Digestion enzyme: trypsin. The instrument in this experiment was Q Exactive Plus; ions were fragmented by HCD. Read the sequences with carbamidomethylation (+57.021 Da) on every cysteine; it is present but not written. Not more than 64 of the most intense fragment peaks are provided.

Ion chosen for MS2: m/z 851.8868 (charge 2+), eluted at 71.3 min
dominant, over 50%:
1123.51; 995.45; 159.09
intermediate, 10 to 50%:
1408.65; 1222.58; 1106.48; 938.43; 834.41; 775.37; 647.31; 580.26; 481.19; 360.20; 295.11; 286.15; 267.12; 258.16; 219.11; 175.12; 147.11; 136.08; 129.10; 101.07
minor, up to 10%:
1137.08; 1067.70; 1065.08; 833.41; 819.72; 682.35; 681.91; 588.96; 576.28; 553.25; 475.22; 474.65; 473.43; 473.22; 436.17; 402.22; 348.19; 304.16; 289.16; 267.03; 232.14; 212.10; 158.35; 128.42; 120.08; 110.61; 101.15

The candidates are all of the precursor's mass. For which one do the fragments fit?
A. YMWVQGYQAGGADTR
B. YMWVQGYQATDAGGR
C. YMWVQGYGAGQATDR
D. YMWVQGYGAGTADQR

(B)

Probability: 99%
Ions assigned: 101.07 Q immonium | 136.08 Y immonium | 159.09 W immonium | 175.12 y1 | 232.14 y2 | 258.16 internal WV-CO | 267.12 a2 | 286.15 internal WV | 289.16 y3 | 295.11 b2 | 360.20 y4 | 475.22 y5 | 481.19 b3 | 553.25 y11-H2O++ | 576.28 y6 | 580.26 b4 | 647.31 y7 | 775.37 y8 | 938.43 y9 | 995.45 y10 | 1106.48 y11-NH3 | 1123.51 y11 | 1222.58 y12 | 1408.65 y13